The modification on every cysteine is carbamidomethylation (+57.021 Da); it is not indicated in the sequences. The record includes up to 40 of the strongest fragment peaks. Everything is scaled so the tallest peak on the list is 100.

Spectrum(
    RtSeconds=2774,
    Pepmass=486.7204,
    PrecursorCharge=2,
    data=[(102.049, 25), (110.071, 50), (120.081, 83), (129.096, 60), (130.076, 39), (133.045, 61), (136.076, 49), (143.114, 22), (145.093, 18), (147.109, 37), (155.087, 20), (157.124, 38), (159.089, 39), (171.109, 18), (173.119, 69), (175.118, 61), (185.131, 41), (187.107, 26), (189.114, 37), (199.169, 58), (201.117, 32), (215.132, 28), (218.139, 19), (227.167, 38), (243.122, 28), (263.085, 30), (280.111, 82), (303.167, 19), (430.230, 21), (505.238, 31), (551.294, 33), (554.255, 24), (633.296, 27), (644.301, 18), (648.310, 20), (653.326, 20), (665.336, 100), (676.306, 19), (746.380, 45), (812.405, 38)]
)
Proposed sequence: CFNYNVR - 98%
Elemental formula: C42H61N13O12S; Error: -2.1 ppm; Intensity explained: 35%; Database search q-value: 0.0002; Organism: Homo sapiens; Observed mass: 971.426 Da; Order taken from the database: Y4-V6
Annotated peaks: {"175.118": "y1", "551.294": "y4", "665.336": "y5", "812.405": "y6", "648.310": "y5-NH3", "133.045": "a1", "280.111": "a2", "120.081": "imm(F)", "136.076": "imm(Y)"}

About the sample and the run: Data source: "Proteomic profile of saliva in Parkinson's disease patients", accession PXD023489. Sample origin: Homo sapiens. Conditions of this sample: material: saliva. Digestion was done with trypsin. Instrument used: Q Exactive.